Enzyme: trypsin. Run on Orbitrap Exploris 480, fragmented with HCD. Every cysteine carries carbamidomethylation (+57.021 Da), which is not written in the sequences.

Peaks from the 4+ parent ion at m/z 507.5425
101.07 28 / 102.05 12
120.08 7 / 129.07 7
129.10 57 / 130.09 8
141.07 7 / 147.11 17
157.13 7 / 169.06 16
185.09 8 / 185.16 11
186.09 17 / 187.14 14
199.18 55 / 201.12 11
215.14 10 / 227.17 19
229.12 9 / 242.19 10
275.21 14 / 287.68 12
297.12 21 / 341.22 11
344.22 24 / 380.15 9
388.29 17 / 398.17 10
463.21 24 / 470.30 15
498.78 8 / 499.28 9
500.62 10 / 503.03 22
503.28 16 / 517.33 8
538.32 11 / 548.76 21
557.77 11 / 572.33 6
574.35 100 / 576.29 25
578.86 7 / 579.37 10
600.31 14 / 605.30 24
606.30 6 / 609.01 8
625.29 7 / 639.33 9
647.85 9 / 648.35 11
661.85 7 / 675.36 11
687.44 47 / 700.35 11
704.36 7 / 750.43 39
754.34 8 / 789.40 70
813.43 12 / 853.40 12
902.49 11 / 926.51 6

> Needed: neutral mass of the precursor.
Result 2026.141 Da; calc: (m/z − 1.00728) × 4.

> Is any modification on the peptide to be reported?
No.

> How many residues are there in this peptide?
Peptide length = 18 residues.

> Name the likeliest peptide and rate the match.
QGQTLDEVKDLLLGELKK
Confidence in the match: 0.99

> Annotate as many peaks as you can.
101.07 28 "a1" / 102.05 12 "imm E"
120.08 7 "?" / 129.07 7 "?"
129.10 57 "y1-H2O" / 130.09 8 "y1-NH3"
141.07 7 "?" / 147.11 17 "y1"
157.13 7 "?" / 169.06 16 "b2-NH3"
185.09 8 "?" / 185.16 11 "?"
186.09 17 "b2" / 187.14 14 "TL-CO internal"
199.18 55 "?" / 201.12 11 "LD-CO internal"
215.14 10 "TL internal" / 227.17 19 "?"
229.12 9 "LD internal" / 242.19 10 "LK internal"
275.21 14 "y2" / 287.68 12 "y5^2+"
297.12 21 "b3-NH3" / 341.22 11 "?"
344.22 24 "y6^2+" / 380.15 9 "?"
388.29 17 "y3" / 398.17 10 "b4-NH3"
463.21 24 "?" / 470.30 15 "KDLL internal"
498.78 8 "?" / 499.28 9 "?"
500.62 10 "y13^3+" / 503.03 22 "p-H2O^4+"
503.28 16 "p-NH3^4+" / 517.33 8 "y4"
538.32 11 "y14^3+" / 548.76 21 "b10-H2O^2+"
557.77 11 "b10^2+" / 572.33 6 "?"
574.35 100 "y5" / 576.29 25 "?"
578.86 7 "y10^2+" / 579.37 10 "?"
600.31 14 "?" / 605.30 24 "b11-H2O^2+"
606.30 6 "?" / 609.01 8 "?"
625.29 7 "b6-H2O" / 639.33 9 "?"
647.85 9 "?" / 648.35 11 "?"
661.85 7 "b12-H2O^2+" / 675.36 11 "?"
687.44 47 "y6" / 700.35 11 "?"
704.36 7 "?" / 750.43 39 "y13^2+"
754.34 8 "?" / 789.40 70 "?"
813.43 12 "?" / 853.40 12 "b8-H2O"
902.49 11 "?" / 926.51 6 "?"
Probably co-isolated: IINVLGSDGK [z=2] - 227.17 is b2, 341.22 is b3, 463.21 is y5, 675.36 is y7, 789.40 is y8, 902.49 is y9